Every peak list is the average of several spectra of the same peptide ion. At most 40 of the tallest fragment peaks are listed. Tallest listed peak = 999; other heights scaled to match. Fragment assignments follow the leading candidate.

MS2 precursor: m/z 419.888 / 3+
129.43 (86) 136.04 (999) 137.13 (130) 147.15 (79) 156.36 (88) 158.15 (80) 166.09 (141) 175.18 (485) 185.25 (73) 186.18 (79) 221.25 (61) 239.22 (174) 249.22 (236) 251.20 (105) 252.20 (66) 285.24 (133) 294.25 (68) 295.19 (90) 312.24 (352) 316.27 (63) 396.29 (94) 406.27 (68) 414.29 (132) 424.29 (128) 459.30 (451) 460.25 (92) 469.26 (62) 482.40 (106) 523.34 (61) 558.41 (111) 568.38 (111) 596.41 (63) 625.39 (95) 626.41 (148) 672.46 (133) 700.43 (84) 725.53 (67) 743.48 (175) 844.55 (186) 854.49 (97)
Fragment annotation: 136.04 imm. Y | 158.15 y1-NH3 | 175.18 y1 | 249.22 a2 | 295.19 y2-NH3 | 312.24 y2 | 396.29 b3-H2O | 414.29 b3 | 459.30 y3 | 460.25 y3 isotope | 482.40 y8-H2O++ | 558.41 y4 | 568.38 b5-H2O | 672.46 y5 | 700.43 b6 | 743.48 y6 | 844.55 y7
Top candidate: YIHTANVFHR
Confidence: 99%
Could also be: none
Modifications: none; Molecular formula: C58H84N18O14; Monoisotopic mass: 1256.6414 Da; Bond coverage: 7 of 9; Residues whose order the peaks leave open: Y1-H3

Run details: The sample analysed here came from Zea mays. Ion dissociation was performed by HCD. MS2 resolution: low (0.5 m/z tolerance).